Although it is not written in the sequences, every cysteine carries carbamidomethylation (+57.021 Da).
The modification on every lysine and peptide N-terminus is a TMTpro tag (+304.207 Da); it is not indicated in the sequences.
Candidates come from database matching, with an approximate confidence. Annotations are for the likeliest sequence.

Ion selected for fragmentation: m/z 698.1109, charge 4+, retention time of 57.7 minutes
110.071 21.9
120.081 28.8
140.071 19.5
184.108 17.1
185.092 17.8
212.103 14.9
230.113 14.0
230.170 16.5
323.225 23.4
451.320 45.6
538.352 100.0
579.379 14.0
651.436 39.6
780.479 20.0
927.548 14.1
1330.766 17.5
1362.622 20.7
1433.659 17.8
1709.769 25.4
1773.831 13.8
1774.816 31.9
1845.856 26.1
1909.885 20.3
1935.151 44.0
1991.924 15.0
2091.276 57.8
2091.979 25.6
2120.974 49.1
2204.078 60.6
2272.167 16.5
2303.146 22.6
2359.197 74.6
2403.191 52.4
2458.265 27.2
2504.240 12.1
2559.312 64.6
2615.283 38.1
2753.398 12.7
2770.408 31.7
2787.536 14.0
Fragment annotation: imm. F 120.081 | y1 451.320 | y2 538.352 | y3 651.436 | y4 780.479 | y5 927.548 | b13-H2O 1773.831 | b13-NH3 1774.816 | b14-NH3 1845.856 | b15-H2O 1991.924 | b16-H2O 2120.974
Hits:
#1 QTTVSNSQQAYQEAFEISK + a sodium ion in place of a proton (+21.982 Da) (site open): 0.40

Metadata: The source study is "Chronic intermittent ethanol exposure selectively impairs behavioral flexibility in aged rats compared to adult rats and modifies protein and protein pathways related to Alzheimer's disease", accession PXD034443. Material from Rattus norvegicus was analysed. The peptides result from digestion with trypsin. For these measurements the instrument was Q Exactive HF.